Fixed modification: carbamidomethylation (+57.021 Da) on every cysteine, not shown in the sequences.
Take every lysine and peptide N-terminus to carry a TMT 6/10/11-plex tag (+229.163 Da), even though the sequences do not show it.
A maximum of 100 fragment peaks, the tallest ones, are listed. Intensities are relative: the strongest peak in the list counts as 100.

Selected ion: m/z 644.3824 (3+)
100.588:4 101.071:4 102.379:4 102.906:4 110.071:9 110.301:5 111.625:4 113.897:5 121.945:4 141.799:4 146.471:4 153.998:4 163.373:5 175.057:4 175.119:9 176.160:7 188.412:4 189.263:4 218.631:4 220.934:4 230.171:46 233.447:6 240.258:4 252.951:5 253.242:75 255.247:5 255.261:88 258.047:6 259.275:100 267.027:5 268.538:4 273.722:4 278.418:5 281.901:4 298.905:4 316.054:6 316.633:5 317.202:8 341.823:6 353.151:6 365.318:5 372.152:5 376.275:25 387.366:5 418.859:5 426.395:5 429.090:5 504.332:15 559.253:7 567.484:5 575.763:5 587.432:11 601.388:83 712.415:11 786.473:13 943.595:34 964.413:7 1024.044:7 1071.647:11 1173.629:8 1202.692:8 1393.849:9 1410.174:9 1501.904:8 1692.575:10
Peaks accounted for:
m/z 101.07: imm. Q
m/z 230.17: whole tag
m/z 372.15: int. QDQ
m/z 376.28: y1
m/z 504.33: y2
m/z 587.43: b1
m/z 601.39: y3
m/z 712.42: y4-NH3
m/z 943.60: b4
m/z 1071.65: b5
m/z 1202.69: b6
Call: KIQDQMQPQK
Certainty: 99%
Also possible: none
PTMs: only the fixed ones | Molecular formula: C76[13C]12H150N19[15N]3O23S | Error: -1.3 ppm | Intensity explained: 31% | Bond coverage: 7 of 9 | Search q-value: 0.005 | Organism: Mytilus galloprovincialis | Precursor neutral mass: 1930.125 Da | Order not fixed by the main ion series: I2-D4

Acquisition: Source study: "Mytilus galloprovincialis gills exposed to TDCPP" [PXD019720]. Sample origin: Mytilus galloprovincialis. Experimental condition: run type: fraction series; material: gills; mixed conditions: control, solvent control (acetone) and TDCPP 10 µg/L at 7 and 28 days; extract: high pH reversed-phase peptide fraction; fraction: fraction 6. The enzyme used for digestion was trypsin. Instrument of acquisition: LTQ Orbitrap Elite.